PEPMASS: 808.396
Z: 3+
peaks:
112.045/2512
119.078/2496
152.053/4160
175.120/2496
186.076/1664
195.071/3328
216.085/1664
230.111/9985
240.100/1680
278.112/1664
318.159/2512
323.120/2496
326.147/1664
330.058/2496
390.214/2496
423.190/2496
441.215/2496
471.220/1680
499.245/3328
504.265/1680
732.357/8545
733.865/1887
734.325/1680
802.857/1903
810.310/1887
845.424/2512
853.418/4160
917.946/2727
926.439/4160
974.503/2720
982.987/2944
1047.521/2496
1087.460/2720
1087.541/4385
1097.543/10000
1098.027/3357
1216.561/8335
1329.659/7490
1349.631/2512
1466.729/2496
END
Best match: TQTQLQ(deam)QQHLENQINNNSQR
Assignment confidence: low
Competing matches: TQTQLQQ(deam)QHLENQINNNSQR - very low; TQTQLQQQ(deam)HLENQINNNSQR - very low
Protein match: Uncharacterized protein YhhA (yhhA, P0ADX7)
Location: 60-79
Organism: Escherichia coli
Observed mass: 2422.166 Da
Marked peaks, assuming the first: y1 at 175.120; y3 at 390.214; y4 at 504.265; y6 at 732.357; y7 at 845.424; y9 at 1087.541; y10 at 1216.561; y11 at 1329.659; y12 at 1466.729; y12++ at 733.865; y15++ at 926.439; y16++ at 982.987; y18++ at 1097.543; b2 at 230.111; y14-NH3++ at 853.418; y15-NH3++ at 917.946; b4-H2O at 441.215

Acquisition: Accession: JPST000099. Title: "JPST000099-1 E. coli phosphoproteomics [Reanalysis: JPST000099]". Sample origin: Escherichia coli. Recorded for this sample: extract: phosphopeptide enrichment. Proteins were proteolysed with trypsin. The mass spectrometer used for acquisition was TripleTOF 5600.